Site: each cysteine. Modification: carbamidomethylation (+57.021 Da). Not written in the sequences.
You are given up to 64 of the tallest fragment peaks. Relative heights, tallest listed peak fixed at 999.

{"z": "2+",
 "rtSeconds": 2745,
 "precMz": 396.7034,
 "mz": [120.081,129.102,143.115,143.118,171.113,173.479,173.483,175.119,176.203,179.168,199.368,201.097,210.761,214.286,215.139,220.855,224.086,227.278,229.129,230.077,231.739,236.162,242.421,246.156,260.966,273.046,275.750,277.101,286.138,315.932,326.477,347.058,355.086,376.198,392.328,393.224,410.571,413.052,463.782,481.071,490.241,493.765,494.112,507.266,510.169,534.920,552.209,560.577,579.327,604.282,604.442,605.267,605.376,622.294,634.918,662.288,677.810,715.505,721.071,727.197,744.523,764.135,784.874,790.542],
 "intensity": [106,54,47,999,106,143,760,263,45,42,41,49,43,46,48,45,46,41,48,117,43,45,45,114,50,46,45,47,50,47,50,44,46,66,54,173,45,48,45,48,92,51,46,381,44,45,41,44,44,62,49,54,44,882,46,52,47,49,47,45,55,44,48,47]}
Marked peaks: 143.118: a2; 622.294: y5; 507.266: y4; 175.119: y1; 393.224: y3; 230.077: internal DN; 246.156: y2; 120.081: imm. F; 171.113: b2; 490.241: y4-NH3; 376.198: y3-NH3; 604.282: y5-H2O; 605.267: y5-NH3; 286.138: b3; 229.129: y2-NH3
Best candidate: GLDNFAR [0.99]
Molecular formula: C34H53N11O11
Mass error: -0.4 ppm
Explained intensity: 53%
Bond coverage: 5 of 6

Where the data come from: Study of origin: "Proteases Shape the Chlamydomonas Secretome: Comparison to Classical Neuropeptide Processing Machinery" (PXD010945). This sample is of Chlamydomonas reinhardtii origin. Conditions of this sample: material: soluble secretome of mating gametes; extract: SDS-PAGE gel slice, tryptic digest. Proteins were proteolysed with trypsin. The fragmentation method was HCD, and the measurements were made on Orbitrap Fusion.